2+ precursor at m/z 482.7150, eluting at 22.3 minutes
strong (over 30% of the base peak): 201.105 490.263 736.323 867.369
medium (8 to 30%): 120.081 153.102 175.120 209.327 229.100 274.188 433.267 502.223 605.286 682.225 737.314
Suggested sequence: PMMDSEVR (0.99)
Molecular formula: C38H65N11O14S2 | Mass error: +0.1 ppm | Source protein: Glycerol kinase (glpK, A0A4P9C9B7)
Identified fragments: 736.32 (y6), 867.37 (y7), 201.11 (a2), 490.26 (y4), 605.29 (y5), 229.10 (b2), 274.19 (y2), 175.12 (y1)

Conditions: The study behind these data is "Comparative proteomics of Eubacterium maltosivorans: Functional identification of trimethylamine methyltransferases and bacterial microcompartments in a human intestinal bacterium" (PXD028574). Organism: Eubacterium maltosivorans. Cell pellets were sonicated, reduced (DTT), denatured (urea), alkylated (acrylamide), cleaned up by PAC on speedbeads, trypsin-digested overnight; peptides analysed by nanoLC-MS/MS on an Orbitrap Exploris 480. Conditions of this sample: material: cells; medium: basal medium with 2.5 g/L peptone and 2.5 g/L yeast extract; treatment: betaine; dose: 20 mM; time: late exponential phase. The protein sample was treated with trypsin for digestion. Instrument: Orbitrap Exploris 480, HCD.